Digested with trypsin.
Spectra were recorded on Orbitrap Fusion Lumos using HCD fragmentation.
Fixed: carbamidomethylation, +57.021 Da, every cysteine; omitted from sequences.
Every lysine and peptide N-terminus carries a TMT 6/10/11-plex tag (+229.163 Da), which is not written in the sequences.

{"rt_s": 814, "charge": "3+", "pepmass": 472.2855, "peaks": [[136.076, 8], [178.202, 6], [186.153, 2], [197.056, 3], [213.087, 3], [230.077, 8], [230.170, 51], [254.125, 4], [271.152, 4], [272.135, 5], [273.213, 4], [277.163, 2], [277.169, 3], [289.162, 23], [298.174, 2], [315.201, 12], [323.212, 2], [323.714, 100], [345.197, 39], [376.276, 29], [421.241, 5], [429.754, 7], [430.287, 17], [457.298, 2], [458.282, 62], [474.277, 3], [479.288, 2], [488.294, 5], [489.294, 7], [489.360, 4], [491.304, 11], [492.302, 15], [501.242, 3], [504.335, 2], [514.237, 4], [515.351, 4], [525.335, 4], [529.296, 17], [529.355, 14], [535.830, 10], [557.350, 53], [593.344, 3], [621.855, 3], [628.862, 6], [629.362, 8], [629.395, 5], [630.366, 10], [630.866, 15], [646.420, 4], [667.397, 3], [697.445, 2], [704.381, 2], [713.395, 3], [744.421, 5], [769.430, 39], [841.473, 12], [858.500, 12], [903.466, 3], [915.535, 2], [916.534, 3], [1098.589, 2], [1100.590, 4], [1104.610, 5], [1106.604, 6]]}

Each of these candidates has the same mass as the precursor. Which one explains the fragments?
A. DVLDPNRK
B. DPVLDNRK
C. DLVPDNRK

C: DLVPDNRK. Matching the b and y ions to the spectrum gives 9 for A, 6 for B and 11 for C.

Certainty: 99%
Identified fragments:
213.087	internal PD
230.077	internal DN
230.170	intact tag
271.152	internal NR
315.201	y3-NH3 2+
323.714	y3 2+
345.197	b1
376.276	y1
421.241	y5-NH3 2+
429.754	y5 2+
430.287	a2
458.282	b2
479.288	y6 2+
515.351	y2-NH3
529.355	a3
535.830	y7 2+
557.350	b3
629.395	y3-NH3
646.420	y3
744.421	y4-NH3
769.430	b5
841.473	y5-NH3
858.500	y5